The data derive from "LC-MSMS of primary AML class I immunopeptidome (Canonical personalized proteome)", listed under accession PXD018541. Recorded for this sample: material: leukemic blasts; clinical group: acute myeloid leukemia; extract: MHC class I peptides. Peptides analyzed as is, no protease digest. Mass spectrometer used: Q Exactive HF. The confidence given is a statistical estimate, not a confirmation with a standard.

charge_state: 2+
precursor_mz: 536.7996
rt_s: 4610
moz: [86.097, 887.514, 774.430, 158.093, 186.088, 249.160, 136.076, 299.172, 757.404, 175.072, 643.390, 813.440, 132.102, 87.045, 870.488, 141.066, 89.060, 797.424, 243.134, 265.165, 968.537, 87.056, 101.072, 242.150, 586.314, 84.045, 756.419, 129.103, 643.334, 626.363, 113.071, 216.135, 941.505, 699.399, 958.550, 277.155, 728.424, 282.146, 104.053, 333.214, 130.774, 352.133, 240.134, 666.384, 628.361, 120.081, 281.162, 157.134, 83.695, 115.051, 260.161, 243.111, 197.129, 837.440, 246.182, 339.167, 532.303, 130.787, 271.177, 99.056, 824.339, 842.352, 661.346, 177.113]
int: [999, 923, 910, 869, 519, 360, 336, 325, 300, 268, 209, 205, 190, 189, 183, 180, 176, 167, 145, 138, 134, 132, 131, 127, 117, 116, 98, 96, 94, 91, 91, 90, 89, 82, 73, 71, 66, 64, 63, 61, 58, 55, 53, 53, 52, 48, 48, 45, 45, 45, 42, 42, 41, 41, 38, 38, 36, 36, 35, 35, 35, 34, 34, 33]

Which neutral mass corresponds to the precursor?
Neutral mass = 2 × (m/z − 1.00728) = 1071.585 Da.

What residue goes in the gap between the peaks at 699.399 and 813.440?
With a residue mass of 114.043, asparagine (N) matches the gap of 114.041.

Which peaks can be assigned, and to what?
84.045 -> imm(Q-NH3), 86.097 -> imm(L/I), 87.056 -> a1+, 101.072 -> imm(Q), 104.053 -> imm(M), 132.102 -> y1+, 158.093 -> a2+, 186.088 -> b2+, 242.150 -> y2-H2O+, 243.111 -> int NQ, 243.134 -> y2-NH3+, 260.161 -> y2+, 271.177 -> a3+, 281.162 -> b3-H2O+, 282.146 -> b3-NH3+, 299.172 -> b3+, 586.314 -> b5+, 626.363 -> y5-NH3+, 643.390 -> y5+, 699.399 -> b6+, 757.404 -> y6-NH3+, 774.430 -> y6+, 813.440 -> b7+, 870.488 -> y7-NH3+, 887.514 -> y7+, 941.505 -> b8+, 958.550 -> y8+

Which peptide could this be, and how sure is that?
NALMRLNQL, 0.85; else NALMRLNQI, 0.10
These differ only by I and L, which have the same mass.